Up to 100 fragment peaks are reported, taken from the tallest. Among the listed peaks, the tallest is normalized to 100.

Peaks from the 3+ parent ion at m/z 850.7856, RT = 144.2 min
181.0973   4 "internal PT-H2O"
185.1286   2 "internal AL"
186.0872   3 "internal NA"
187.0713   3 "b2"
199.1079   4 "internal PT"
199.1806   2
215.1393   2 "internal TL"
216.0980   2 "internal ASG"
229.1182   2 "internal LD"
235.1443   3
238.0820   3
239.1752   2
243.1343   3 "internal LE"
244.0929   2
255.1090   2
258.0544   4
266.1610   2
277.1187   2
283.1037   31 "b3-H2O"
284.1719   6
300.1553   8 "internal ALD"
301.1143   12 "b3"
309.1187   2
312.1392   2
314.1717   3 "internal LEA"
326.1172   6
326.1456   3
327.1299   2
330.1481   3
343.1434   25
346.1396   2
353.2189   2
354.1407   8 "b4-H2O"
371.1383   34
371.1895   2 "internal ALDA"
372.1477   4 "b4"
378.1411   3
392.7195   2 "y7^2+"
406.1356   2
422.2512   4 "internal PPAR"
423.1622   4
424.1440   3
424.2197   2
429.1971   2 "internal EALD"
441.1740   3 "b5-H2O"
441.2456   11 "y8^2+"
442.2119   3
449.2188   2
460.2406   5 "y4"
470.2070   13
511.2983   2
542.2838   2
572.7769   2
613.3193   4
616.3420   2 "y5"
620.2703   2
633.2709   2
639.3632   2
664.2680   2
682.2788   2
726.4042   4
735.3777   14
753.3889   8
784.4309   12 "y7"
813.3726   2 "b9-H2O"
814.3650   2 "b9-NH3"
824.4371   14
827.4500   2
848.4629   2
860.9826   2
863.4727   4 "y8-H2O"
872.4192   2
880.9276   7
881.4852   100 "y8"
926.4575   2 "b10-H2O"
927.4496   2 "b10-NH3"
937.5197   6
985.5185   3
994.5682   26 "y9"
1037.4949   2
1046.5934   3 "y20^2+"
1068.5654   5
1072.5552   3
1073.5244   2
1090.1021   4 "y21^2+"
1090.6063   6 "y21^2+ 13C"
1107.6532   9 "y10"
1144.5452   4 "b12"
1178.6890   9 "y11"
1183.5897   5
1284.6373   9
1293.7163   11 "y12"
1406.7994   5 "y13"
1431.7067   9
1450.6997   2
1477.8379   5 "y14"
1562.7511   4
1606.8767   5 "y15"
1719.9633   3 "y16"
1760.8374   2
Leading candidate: EGNASGTTLLEALDAILPPARPTDK - confident
Modified residues: none
Formula: C110H184N30O39
Monoisotopic mass: 2549.3337 Da
Mass error: +0.5 ppm
Share of listed intensity explained: 56%
Bonds covered: 16 of 24
Precursor neutral mass: 2549.335 Da
Order not fixed by the main ion series: E1-G2, G6-L9, P19-A20, P22-K25

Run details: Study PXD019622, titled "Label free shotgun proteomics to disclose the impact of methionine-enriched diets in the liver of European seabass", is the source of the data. organism=Dicentrarchus labrax. Recorded for this sample: material: liver; time: 85 days of feeding. Protease: trypsin. MS/MS acquired on Q Exactive.